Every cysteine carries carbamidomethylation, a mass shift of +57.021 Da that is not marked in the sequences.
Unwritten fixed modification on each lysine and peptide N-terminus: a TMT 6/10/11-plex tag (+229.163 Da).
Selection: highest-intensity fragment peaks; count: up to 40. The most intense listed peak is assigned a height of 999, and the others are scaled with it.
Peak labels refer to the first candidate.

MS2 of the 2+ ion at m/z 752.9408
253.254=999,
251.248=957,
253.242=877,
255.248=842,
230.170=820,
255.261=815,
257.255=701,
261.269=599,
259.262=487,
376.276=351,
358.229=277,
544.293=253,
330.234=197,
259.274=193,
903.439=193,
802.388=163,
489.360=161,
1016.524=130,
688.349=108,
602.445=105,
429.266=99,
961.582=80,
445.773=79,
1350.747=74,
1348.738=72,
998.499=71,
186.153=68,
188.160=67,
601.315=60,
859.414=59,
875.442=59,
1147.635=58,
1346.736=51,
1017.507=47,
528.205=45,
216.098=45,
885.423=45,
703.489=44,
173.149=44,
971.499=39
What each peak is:
mz,ion
230.170,tag ion
330.234,a1
358.229,b1
376.276,y1
429.266,b2
489.360,y2
544.293,b3
601.315,b4
602.445,y3
688.349,b5
703.489,y4
802.388,b6
875.442,a7
885.423,b7-18
903.439,b7
961.582,y7
998.499,b8-18
1016.524,b8
Best match: QADGSNTLIK (confident)
Modified residues: only the fixed ones
Chemical formula: C59[13C]8H115N15[15N]2O21
Theoretical neutral mass: 1503.8663 Da
Matched intensity: 31%
Protein: Sarcolemmal membrane-associated protein (MGAL_10B075271, A0A8B6FWP6)

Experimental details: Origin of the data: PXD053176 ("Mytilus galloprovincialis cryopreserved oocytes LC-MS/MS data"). The sample was obtained from Mytilus galloprovincialis. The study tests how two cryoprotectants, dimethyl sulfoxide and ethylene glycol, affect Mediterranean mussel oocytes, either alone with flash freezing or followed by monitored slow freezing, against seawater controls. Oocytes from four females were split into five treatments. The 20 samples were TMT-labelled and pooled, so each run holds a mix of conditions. Conditions of this sample: material: oocytes; multiplexed conditions: seawater control, DMSO 1.5 M, ethylene glycol 1.5 M, each cryoprotectant with flash freezing or monitored slow freezing; fraction: 4. The digesting enzyme was trypsin. Data acquired on LTQ Orbitrap Elite.